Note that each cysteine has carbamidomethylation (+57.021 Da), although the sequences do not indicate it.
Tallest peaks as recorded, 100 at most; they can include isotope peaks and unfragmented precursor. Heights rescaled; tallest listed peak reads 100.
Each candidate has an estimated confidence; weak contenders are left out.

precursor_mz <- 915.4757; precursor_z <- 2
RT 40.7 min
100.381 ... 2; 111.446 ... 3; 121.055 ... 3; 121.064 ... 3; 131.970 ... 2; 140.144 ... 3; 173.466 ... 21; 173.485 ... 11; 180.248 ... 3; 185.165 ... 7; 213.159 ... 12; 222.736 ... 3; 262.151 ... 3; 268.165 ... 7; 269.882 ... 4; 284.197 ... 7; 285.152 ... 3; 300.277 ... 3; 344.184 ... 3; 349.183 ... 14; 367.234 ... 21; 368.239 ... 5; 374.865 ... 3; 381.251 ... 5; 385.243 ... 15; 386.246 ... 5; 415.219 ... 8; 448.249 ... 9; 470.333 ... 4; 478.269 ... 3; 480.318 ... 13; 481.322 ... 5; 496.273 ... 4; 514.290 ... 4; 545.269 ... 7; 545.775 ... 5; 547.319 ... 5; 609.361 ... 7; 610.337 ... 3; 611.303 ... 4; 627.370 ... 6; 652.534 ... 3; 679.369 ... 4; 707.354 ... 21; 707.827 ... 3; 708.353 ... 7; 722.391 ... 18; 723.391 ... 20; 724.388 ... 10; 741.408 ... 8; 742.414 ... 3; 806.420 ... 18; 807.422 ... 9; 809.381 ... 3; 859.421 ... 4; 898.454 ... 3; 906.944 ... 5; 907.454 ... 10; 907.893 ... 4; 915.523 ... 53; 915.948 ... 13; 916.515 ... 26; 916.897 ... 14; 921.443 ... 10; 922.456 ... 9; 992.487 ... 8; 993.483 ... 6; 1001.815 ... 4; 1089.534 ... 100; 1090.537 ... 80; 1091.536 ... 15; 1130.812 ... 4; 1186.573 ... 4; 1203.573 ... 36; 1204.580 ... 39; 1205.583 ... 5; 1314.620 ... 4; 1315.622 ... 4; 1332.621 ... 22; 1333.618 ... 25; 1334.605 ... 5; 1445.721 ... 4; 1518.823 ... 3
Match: VIATIENPADVCVVSSR, very high
Modifications: only the fixed ones | Formula: C77H132N22O27S | Explained intensity: 64% | Bond coverage: 14 of 16 | From protein: Small ribosomal subunit protein uS2A (rps0a, B6K180) | Location: 66-82 | Observed mass: 1828.937 Da
Ion assignments: 185.165 -> a2+, 213.159 -> b2+, 262.151 -> y2+, 284.197 -> b3+, 344.184 -> int TIE, 349.183 -> y3+, 367.234 -> b4-H2O+, 368.239 -> b4-H2O+ isotope, 385.243 -> b4+, 386.246 -> b4+ isotope, 415.219 -> int ATIE, 448.249 -> y4+, 480.318 -> b5-H2O+, 481.322 -> b5-H2O+ isotope, 545.269 -> y10++, 545.775 -> y10++ isotope, 547.319 -> y5+, 609.361 -> b6-H2O+, 627.370 -> b6+, 707.354 -> y6+, 708.353 -> y6+ isotope, 741.408 -> b7+, 742.414 -> b7+ isotope, 806.420 -> y7+, 807.422 -> y7+ isotope, 921.443 -> y8+, 992.487 -> y9+, 993.483 -> y9+ isotope, 1089.534 -> y10+, 1090.537 -> y10+ isotope, 1091.536 -> y10+ 2nd isotope, 1203.573 -> y11+, 1204.580 -> y11+ isotope, 1205.583 -> y11+ 2nd isotope, 1314.620 -> y12-H2O+, 1315.622 -> y12-H2O+ isotope, 1332.621 -> y12+, 1333.618 -> y12+ isotope, 1445.721 -> y13+

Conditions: Material from Schizosaccharomyces japonicus was analysed. Cells lysed in RIPA buffer; biotinylated proteins captured on streptavidin beads, trypsin-digested, desalted on SOLAµ plates; label-free nanoLC-MS/MS (Easy-nLC 1200, 60-min C18 gradient) on Orbitrap Fusion; MaxQuant search. Conditions of this sample: material: vegetative cells; genotype: Pab2-TurboID fusion; treatment: bait: Pab2-TurboID proximity labeling; extract: streptavidin enrichment of biotinylated proteins. Proteins were cut into peptides with trypsin. Tandem mass spectra were obtained on Orbitrap Fusion by means of HCD fragmentation.